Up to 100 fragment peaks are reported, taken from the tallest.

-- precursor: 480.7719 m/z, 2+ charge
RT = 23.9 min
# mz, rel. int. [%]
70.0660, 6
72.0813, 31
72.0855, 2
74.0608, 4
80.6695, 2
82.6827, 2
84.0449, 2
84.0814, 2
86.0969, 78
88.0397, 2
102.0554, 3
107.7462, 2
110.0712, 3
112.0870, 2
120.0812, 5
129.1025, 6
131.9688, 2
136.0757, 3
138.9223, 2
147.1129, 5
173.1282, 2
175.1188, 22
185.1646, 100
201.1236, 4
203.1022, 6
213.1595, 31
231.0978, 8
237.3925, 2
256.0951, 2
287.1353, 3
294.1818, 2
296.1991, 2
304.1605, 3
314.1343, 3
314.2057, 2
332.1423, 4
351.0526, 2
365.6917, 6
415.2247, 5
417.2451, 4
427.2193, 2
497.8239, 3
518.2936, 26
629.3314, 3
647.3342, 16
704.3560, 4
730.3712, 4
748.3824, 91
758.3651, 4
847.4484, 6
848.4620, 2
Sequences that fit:
1. LVTETIER	confident
PTMs: none | Intensity explained: 87% | Taxon: Aspergillus brasiliensis
What each peak is: y(1)+ = 175.1188; y(2)+ = 304.1605; y(3)+ = 417.2451; y(4)+ = 518.2936; y(5)+ = 647.3342; y(6)+ = 748.3824; y(7)+ = 847.4484; b(2)+ = 213.1595; b(3)+ = 314.2057; y(2)-NH3+ = 287.1353; y(6)-H2O+ = 730.3712; y(6)-H2O++ = 365.6917; y(7)-H2O++ = 415.2247; b(3)-H2O+ = 296.1991; a(2)+ = 185.1646; int. VT-CO = 173.1282; int. VT = 201.1236; int. TE-CO = 203.1022; int. TE = 231.0978; int. TET-H2O = 314.1343; int. TET = 332.1423; imm(V) = 72.0813; imm(T) = 74.0608; imm(E-H2O) = 84.0449; imm(L/I) = 86.0969; imm(E) = 102.0554; imm(R-NH3) = 112.0870

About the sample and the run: Sample organism: Aspergillus brasiliensis CBS 101740. Recorded for this sample: strain: CBS 101740; material: conidia; treatment: pulsed light; dose: 1.24 J/cm2. The protease here was trypsin. Mass spectrometer: Q Exactive HF.